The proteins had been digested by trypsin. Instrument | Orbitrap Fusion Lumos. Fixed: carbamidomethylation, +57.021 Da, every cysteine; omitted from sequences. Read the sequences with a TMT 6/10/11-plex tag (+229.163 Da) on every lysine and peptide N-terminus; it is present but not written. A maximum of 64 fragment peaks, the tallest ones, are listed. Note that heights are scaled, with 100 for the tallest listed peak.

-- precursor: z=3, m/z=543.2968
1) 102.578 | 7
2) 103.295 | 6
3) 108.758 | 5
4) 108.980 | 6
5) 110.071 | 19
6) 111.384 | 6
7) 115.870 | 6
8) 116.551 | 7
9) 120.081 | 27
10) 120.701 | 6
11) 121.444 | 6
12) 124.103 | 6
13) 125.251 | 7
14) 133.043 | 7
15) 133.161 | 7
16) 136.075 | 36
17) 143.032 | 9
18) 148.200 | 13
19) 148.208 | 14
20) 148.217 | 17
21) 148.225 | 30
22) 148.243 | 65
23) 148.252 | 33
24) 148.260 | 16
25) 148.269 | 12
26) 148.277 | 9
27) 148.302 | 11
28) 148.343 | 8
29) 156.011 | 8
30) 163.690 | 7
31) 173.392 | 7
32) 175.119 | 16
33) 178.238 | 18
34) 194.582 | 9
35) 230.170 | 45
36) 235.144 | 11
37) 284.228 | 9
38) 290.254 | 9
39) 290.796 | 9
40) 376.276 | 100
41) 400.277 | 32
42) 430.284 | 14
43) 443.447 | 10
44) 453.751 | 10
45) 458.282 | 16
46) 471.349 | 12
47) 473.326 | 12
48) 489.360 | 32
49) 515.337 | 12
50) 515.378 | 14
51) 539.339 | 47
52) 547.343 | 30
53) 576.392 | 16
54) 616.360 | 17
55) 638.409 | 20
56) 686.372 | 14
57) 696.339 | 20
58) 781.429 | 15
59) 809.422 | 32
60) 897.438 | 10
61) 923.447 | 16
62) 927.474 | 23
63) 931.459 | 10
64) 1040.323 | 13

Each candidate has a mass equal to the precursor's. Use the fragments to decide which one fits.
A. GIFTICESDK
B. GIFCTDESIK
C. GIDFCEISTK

GIFCTDESIK, listed as B.

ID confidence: 0.99
Fragment annotation: y1 = 376.276, y2 = 489.360, y3 = 576.392, b2 = 400.277, b3 = 547.343, b6 = 923.447, y2-18 = 471.349, imm(F) = 120.081, imm(C(cam)) = 133.043, whole tag = 230.170